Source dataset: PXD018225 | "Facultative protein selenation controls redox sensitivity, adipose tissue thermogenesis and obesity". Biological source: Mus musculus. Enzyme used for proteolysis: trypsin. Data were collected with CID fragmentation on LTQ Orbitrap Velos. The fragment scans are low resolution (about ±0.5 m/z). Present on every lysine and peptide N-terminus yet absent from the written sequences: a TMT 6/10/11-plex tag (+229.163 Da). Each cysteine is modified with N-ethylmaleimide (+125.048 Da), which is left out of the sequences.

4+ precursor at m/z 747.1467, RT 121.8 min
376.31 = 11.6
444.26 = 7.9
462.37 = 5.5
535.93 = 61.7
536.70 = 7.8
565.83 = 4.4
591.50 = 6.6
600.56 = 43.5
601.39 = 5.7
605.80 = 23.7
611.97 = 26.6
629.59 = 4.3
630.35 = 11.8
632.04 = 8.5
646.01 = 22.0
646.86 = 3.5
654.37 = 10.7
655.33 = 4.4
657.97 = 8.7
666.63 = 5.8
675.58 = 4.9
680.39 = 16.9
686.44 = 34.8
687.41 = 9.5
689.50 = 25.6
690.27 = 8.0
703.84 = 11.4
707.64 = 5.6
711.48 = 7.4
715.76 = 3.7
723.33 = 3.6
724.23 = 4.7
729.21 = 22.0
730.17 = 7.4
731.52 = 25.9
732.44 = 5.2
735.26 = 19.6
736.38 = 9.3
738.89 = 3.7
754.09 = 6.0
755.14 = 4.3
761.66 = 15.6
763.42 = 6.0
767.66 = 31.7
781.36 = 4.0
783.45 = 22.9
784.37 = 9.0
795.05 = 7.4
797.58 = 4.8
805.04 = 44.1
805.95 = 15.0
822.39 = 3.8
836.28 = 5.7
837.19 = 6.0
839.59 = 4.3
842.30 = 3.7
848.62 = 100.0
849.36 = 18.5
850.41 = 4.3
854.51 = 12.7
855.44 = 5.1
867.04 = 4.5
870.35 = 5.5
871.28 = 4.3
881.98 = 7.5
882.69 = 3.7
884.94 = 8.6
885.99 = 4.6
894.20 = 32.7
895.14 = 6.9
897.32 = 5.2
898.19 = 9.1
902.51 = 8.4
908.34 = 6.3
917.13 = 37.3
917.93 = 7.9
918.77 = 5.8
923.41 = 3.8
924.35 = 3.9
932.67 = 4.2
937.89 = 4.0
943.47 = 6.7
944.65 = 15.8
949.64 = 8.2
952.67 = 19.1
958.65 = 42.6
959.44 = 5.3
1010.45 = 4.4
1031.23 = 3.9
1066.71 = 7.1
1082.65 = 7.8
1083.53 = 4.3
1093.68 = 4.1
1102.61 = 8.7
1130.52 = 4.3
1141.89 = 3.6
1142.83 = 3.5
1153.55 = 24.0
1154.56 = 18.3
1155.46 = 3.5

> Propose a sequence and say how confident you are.
LTPLEACAHSFFDELRDPNVK
Conf.: very high, 99%

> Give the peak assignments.
y12++ at 848.62, y7++ at 535.93, y11++ at 805.04, y8++ at 600.56, b14++ at 958.65, y13++ at 917.13, y4 at 686.44, b13++ at 894.20, b17+++ at 767.66, y13+++ at 611.97, y10++ at 731.52, b10++ at 689.50, b8 at 1153.55, b5 at 783.45, b16+++ or y16-H2O+++ at 729.21, b9++ at 646.01, y16+++ at 735.26, y14++ at 952.67, b8 M+1 at 1154.56, b10-H2O++ at 680.39, b6 at 854.51, y1 at 376.31, b4 at 654.37, y4 M+1 at 687.41, b5 M+1 at 784.37, y9++ at 657.97, b13-H2O++ at 884.94, b14-H2O++ at 949.64, b2 at 444.26, b7 at 1082.65, b6 M+1 at 855.44, b4 M+1 at 655.33, b7 M+1 at 1083.53

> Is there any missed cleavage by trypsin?
The number of missed sites is 1: after R16.